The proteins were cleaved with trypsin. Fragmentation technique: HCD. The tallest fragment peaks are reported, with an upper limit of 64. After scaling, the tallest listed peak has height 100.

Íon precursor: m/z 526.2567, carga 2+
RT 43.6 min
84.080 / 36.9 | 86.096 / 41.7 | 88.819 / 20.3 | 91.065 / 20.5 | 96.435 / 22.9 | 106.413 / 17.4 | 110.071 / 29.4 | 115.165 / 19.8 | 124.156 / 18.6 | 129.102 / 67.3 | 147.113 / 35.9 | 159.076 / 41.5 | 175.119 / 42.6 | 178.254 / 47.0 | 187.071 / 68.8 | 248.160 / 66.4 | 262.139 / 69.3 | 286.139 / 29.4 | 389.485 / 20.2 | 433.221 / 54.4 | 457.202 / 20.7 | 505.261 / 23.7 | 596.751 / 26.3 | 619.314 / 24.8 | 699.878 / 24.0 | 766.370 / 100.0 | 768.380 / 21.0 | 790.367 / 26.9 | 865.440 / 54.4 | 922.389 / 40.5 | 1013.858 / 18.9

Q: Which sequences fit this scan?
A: GEVFNKDDK (confidence 99%)

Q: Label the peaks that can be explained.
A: {"84.080": "immonium K-NH3", "129.102": "y1-H2O+", "147.113": "y1+", "159.076": "a2+", "187.071": "b2+", "262.139": "y2+", "286.139": "b3+", "433.221": "y7++", "505.261": "y4+", "766.370": "y6+", "790.367": "b7+", "865.440": "y7+"}

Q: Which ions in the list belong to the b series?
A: b2, b3 and b7.

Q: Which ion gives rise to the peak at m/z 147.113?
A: The ion observed at m/z 147.113 is y1+. It represents the last residue (K), charge 1+.

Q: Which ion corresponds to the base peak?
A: At m/z 766.370 the ion is y6+, which denotes the last 6 residues (FNKDDK), charge 1+.

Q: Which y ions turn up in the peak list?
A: y1, y2, y4, y6 and y7.